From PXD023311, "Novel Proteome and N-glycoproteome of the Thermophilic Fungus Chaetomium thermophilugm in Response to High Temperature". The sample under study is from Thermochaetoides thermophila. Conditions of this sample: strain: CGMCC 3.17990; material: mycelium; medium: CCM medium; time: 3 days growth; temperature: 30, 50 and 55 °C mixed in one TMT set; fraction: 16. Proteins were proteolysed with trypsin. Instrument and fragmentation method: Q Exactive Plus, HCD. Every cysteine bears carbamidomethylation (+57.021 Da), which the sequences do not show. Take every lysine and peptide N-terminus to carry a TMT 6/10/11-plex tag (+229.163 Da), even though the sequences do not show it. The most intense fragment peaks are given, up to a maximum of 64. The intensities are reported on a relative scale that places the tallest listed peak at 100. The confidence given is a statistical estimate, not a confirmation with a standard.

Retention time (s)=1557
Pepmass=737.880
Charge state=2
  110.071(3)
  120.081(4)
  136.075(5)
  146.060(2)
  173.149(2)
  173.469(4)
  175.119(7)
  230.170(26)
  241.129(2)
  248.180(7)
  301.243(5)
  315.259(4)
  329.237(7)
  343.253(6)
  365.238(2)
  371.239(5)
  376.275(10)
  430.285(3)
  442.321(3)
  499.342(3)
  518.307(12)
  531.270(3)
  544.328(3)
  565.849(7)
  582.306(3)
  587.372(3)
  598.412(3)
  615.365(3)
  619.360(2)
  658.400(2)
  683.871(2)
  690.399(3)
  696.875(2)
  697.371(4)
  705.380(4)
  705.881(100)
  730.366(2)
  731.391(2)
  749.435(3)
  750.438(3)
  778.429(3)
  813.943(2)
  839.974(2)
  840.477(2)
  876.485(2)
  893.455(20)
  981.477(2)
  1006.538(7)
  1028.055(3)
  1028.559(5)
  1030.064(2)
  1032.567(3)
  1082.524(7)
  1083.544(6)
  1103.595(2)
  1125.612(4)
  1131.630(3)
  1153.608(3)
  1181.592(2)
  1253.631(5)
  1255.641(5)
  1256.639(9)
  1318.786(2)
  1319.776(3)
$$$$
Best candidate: VTNAYDLFM[Oxidation]R
Confidence: 0.99
Formula: C63[13C]4H104N15[15N]O19S
Monoisotopic mass: 1473.7489 Da
Explained intensity: 61%
Backbone bonds with an ion: 9 of 9
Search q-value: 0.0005
From protein: Probable aspartate--tRNA ligase, cytoplasmic (CTHT_0014660, G0S1S7)
Organism: Chaetomium thermophilum
Precursor neutral mass: 1473.745 Da
Order not shown by the fragments: none
Matched peaks: imm F = 120.08 | imm Y = 136.08 | y1 = 175.12 | tag ion = 230.17 | a1 = 301.24 | b1 = 329.24 | b2 = 430.29 | y4-CH4SO = 518.31 | b3 = 544.33 | y4 = 582.31 | a4 = 587.37 | b4 = 615.37 | parent-CH4SO²⁺ = 705.88 | a5 = 750.44 | b5 = 778.43 | b6 = 893.46 | y8-CH4SO = 981.48 | b7 = 1006.54 | y9-CH4SO = 1082.52 | a8 = 1125.61 | b8 = 1153.61
Probable co-eluting peptide: IVGVWAQDK, 2+, precursor 737.44. Ions: y1 = 376.28 | b2 = 442.32 | b3 = 499.34 | b4 = 598.41 | y3 = 619.36 | y4 = 690.40 | y7 = 1032.57 | y8 = 1131.63